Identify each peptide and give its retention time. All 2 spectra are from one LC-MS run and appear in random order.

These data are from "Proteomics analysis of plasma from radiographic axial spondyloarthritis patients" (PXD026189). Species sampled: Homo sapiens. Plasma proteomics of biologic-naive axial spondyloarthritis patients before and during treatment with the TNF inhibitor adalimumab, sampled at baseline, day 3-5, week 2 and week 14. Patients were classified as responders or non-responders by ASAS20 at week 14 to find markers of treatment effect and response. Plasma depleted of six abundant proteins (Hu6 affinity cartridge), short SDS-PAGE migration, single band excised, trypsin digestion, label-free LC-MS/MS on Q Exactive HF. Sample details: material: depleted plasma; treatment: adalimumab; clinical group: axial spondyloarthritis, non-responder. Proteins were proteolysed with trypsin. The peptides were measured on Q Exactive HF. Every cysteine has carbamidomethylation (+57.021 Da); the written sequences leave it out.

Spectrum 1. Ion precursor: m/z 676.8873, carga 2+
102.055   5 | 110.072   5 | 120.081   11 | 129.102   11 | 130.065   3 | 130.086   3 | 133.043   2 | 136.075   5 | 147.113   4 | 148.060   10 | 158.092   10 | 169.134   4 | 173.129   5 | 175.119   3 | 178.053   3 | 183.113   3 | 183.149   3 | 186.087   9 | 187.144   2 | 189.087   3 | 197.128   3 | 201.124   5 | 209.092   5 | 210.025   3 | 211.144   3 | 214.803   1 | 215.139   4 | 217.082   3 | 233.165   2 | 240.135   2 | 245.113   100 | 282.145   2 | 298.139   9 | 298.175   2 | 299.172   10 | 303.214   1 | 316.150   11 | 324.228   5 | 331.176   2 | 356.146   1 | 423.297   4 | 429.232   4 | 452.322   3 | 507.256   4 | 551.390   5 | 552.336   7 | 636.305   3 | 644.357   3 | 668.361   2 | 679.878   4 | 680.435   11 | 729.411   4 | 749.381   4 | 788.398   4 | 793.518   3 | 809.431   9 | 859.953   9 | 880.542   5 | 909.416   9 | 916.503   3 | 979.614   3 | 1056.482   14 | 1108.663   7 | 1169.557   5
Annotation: y1 +E 148.060 | y2 +P 245.113 | b2 +DT 217.082 | b3 +V 316.150 | b4 +I 429.232 | b8 880.542 | b9 +V 979.614 | b10 +E 1108.663 | y3-H2O 356.146 | b3-H2O 298.139 | a2 189.087 | p-NH3^2 668.361 | internal PLL 324.228 | internal PLLV 423.297 | internal IKPL 452.322 | internal PLLVE 552.336 | imm E 102.055
Putative peptide: DTVIKPLLVEPE, 0.99
RT: 74.3 min

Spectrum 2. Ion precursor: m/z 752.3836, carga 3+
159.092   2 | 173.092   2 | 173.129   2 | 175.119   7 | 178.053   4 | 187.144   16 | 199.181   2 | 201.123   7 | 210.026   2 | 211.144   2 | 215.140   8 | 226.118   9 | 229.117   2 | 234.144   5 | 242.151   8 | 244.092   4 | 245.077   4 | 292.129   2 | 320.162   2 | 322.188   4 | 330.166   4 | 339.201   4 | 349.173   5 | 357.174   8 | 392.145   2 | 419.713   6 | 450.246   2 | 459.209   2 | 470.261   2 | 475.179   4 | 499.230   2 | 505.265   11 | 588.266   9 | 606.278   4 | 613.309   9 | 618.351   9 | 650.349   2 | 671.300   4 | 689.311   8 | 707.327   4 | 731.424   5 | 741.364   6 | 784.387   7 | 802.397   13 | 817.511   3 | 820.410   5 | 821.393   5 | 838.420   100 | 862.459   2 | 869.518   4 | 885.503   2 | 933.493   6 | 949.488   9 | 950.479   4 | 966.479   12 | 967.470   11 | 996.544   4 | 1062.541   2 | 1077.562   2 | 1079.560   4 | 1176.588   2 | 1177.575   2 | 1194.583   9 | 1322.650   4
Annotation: y1 +R 175.119 | y2 +F 322.188 | y3 +Q 450.246 | y4 +Y 613.309 | y5 +Q 741.364 | y6 +P 838.420 | y6^2 419.713 | y7 +Q 966.479 | y8 +L 1079.560 | y9 +N(deam) 1194.583 | y10 +Q 1322.650 | b2 +TL 215.140 | b3 +D 330.166 | b4 +E 459.209 | b5 +F 606.278 | b6 +T 707.327 | b7 +I 820.410 | b8 +I 933.493 | b10 +QN(deam) 1176.588 | y6-NH3 821.393 | y8-NH3 1062.541 | y9-NH3 1177.575 | b5-H2O 588.266 | b6-H2O 689.311 | b7-H2O 802.397 | a2 187.144 | internal LD-CO 201.123 | internal QP 226.118 | internal LD 229.117 | internal IQ 242.151 | internal QN(deam) 244.092 | internal DE 245.077 | internal QY 292.129 | internal LQP 339.201 | internal IQN(deam) 357.174 | internal DEF 392.145 | internal IIQN(deam) 470.261
Putative peptide: TLDEFTIIQN(deam)LQPQYQFR, 0.90 / TLDEFTIIQ(deam)NLQPQYQFR, 0.05
RT: 85.8 min